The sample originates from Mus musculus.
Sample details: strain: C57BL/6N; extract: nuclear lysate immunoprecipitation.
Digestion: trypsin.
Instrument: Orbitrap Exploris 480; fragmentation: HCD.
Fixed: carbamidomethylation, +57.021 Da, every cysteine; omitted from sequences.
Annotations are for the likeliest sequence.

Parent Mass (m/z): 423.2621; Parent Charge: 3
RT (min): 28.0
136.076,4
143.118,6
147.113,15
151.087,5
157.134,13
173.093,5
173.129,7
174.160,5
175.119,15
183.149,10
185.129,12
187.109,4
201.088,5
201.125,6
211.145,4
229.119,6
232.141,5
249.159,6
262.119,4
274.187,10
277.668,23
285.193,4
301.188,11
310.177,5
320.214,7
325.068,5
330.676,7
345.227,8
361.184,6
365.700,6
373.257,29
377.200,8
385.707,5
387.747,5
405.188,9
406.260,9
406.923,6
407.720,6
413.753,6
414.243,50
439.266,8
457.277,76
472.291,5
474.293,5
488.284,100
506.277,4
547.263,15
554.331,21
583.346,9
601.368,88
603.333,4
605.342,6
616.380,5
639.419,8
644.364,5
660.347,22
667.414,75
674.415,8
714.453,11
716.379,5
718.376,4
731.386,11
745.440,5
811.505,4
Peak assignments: y4 (488.284), y5 (601.368), b5 (457.277), b7 (667.414), y3 (373.257), b6^2 (277.668), b6 (554.331), y1 (175.119), y5^2 (301.188), y6 (714.453), y2 (274.187), PI-28 internal (183.149), y7^2 (406.260), a7 (639.419), b5-18 (439.266), ID-28 internal (201.125), ID internal (229.119), y7 (811.505), PI internal (211.145)
Sequences that fit:
1. KTGVAPIIDVVR	secure, 99%
Elemental formula: C57H102N16O16
Matched intensity: 60%
Cleavages seen: 7 of 11
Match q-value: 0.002
Protein match: Large ribosomal subunit protein uL15 (Rpl27a, P14115)
Residues: 94-105
Precursor neutral mass: 1266.764 Da
Termini: one end was not made by the enzyme
Order taken from the database: K1-A5